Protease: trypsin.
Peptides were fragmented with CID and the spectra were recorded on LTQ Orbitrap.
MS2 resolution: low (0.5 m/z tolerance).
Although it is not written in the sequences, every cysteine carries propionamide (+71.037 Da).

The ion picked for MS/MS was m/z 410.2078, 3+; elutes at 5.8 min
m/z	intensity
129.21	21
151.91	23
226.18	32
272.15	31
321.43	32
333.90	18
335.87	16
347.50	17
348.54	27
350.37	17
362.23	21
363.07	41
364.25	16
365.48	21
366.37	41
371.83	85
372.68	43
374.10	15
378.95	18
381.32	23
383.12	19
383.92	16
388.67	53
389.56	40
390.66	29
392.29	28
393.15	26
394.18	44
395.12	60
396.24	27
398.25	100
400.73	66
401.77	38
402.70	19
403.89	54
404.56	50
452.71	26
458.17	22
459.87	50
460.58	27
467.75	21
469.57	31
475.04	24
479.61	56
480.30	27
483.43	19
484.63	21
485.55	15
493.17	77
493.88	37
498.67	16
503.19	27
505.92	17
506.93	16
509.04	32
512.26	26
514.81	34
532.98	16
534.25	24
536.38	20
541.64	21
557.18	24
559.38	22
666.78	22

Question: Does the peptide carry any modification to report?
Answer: Yes. On the peptide: oxidation on M4.

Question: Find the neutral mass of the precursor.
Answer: Neutral mass = 3 × (m/z − 1.00728) = 1227.602 Da.

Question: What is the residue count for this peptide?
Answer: A total of 12 residues.

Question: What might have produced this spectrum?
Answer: DKAM(ox)AHVNAGAK (0.99)

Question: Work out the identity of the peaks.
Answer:
335.87 b6++
404.56 prec-H2O+++
493.17 y10++
559.38 y6

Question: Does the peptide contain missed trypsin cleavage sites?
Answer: The sequence shows 1: after K2.

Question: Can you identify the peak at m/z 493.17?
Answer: You are looking at y10++ at m/z 493.17, which corresponds to the last 10 residues (AMAHVNAGAK), charge 2+.